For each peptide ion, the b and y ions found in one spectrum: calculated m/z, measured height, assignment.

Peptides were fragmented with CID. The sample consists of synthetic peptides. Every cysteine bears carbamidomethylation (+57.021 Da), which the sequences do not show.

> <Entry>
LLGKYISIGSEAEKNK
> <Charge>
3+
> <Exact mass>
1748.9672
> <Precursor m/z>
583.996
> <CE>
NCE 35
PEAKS
227.175 [4][b2+] 261.156 [2][y2+] 295.169 [1][y5++] 389.251 [4][y3+] 403.206 [3][y7++]
412.292 [1][b4+] 431.717 [7][y8++] 488.259 [3][y9++] 518.293 [4][y4+] 531.775 [4][y10++]
575.355 [5][b5+] 589.330 [3][y5+] 669.849 [11][y12++] 688.439 [4][b6+] 718.373 [4][y6+]
733.896 [5][y13++] 745.417 [3][b14++] 762.407 [100][y14++] 775.471 [7][b7+] 802.438 [7][b15++]
805.405 [5][y7+] 818.949 [12][y15++] 862.427 [12][y8+] 888.555 [4][b8+] 945.577 [2][b9+]
975.511 [1][y9+] 1062.543 [2][y10+]

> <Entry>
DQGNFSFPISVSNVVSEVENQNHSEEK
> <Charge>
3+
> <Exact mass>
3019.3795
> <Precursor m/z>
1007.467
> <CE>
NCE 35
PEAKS
415.157 [2][b4+] 562.226 [5][b5+] 649.258 [2][b6+] 715.313 [1][y12++] 743.332 [2][y6+]
796.326 [5][b7+] 871.390 [1][y7+] 914.919 [7][y16++] 964.453 [3][y17++] 985.433 [2][y8+]
1113.038 [100][y20++] 1114.476 [39][y9+] 1186.572 [31][y21++] 1230.088 [54][y22++] 1303.622 [20][y23++]
1429.619 [1][y12+]

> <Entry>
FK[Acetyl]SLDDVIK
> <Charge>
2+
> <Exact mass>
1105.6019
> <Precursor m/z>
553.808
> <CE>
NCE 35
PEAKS
260.197 [2][y2+] 318.181 [30][b2+] 359.265 [2][y3+] 405.213 [8][b3+] 474.292 [6][y4+]
480.274 [9][y8++] 518.297 [1][b4+] 589.319 [6][y5+] 633.324 [3][b5+] 702.403 [11][y6+]
748.351 [2][b6+] 789.435 [100][y7+] 847.420 [2][b7+] 959.541 [3][y8+] 960.504 [6][b8+]

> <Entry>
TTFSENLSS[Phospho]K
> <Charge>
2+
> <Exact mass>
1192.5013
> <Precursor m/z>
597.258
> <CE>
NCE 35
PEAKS
203.103 [31][b2+] 314.111 [3][y2+] 350.171 [2][b3+] 379.160 [2][y6++] 401.143 [10][y3+]
422.676 [2][y7++] 437.203 [5][b4+] 496.210 [37][y8++] 514.227 [8][y4+] 546.734 [9][y9++]
566.246 [45][b5+] 628.270 [23][y5+] 680.289 [2][b6+] 757.313 [12][y6+] 793.373 [12][b7+]
844.345 [43][y7+] 880.405 [3][b8+] 991.413 [100][y8+] 1047.403 [5][b9+]